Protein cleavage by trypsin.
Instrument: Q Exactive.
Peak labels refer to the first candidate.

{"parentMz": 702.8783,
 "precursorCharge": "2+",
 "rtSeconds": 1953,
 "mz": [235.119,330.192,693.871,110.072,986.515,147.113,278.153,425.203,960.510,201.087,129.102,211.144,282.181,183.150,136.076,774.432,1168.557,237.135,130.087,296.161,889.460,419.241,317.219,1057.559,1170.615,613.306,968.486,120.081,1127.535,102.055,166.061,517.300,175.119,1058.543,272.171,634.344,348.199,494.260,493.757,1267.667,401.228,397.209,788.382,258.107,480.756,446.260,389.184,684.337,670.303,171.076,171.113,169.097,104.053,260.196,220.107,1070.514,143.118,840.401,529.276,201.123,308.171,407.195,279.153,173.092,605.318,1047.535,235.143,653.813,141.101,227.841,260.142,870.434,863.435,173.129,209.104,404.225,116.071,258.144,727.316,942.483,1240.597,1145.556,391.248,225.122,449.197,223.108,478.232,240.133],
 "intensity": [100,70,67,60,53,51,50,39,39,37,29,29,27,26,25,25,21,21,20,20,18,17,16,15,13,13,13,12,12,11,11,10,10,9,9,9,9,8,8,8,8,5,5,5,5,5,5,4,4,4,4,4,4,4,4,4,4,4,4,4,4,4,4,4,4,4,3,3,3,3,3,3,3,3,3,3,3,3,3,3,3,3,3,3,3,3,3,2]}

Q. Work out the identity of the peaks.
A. 147.11 y1 +K, 260.20 y2 +I, 317.22 y3 +G, 446.26 y4 +E, 517.30 y5 +A, 774.43 y8 +GTV, 889.46 y9 +N[Deamidated], 986.52 y10 +P, 493.76 y10++, 1057.56 y11 +A, 529.28 y11++, 1170.62 y12 +L, 1267.67 y13 +P, 634.34 y13++, 235.12 b2 +HP, 348.20 b3 +L, 419.24 b4 +A, 1145.56 b12, 129.10 y1-H2O, 130.09 y1-NH3, 968.49 y10-H2O, 330.19 b3-H2O, 401.23 b4-H2O, 613.31 b6-H2O, 870.43 b9-H2O, 942.48 b10-NH3, 1070.51 b11-H2O, 1127.54 b12-H2O, 693.87 p-H2O++, 141.10 int(AP-CO), 143.12 int(VA-CO), 169.10 int(AP), 171.11 int(VA), 173.09 int(AE-CO), 173.13 int(TV-CO), 183.15 int(PL-CO), 201.09 int(AE), 201.12 int(TV), 211.14 int(PL), 240.13 int(GTV-H2O), 258.11 int(AEG), 258.14 int(GTV), 282.18 int(PLA), 397.21 int(LAPN[Deamidated]), 494.26 int(PLAPN[Deamidated]), 102.06 immonium E, 110.07 immonium H

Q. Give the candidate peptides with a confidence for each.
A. HPLAPN[Deamidated]GTVAEGIK
Confidence in the match: 0.99
Other contenders: none

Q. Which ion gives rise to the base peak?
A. m/z 235.119 is b2: the first 2 residues (HP), charge 1+.

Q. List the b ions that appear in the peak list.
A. b2, b3, b4 and b12.